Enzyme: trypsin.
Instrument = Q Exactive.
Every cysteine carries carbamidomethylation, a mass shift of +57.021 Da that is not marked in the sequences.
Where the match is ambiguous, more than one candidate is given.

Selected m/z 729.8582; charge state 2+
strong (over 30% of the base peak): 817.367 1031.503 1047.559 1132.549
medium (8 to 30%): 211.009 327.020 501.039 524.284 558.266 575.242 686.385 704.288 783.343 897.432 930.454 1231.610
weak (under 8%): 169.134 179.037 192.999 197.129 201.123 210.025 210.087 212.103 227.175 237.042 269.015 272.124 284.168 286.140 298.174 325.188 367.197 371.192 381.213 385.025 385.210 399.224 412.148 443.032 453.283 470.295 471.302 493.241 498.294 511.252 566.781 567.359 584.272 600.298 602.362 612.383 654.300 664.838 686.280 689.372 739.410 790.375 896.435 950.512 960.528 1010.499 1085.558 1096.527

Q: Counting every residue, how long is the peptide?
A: Length: 12 residues.

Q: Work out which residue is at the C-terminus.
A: K (lysine).

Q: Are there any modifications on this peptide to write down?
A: Yes (carbamylation on the N-terminus).

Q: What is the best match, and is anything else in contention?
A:
1. (+43.01)-SPVTTLLECMHK: fairly high, 90%

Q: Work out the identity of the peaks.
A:
internal-PV-CO	169.134
internal-PV	197.129
internal-VT	201.123
b2-H2O+	210.087
internal-LL	227.175
y2+	284.168
internal-PVT	298.174
internal-PVTT	399.224
b5-H2O+	511.252
y9-NH3++	558.266
y9++	566.781
y4+	575.242
y11++	664.838
y5-H2O+	686.280
y5+	704.288
y6+	817.367
y7+	930.454
y8+	1031.503
y9+	1132.549
y10+	1231.610

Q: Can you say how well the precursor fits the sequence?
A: The calculated m/z comes out at 729.8576, for an error of +0.8 ppm.

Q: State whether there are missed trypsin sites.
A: Missed sites: 0.

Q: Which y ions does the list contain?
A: y2, y4, y5, y6, y7, y8, y9, y10 and y11.

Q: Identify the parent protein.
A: Double-stranded RNA-specific adenosine deaminase (ADAR, P55265), residues 614 to 625.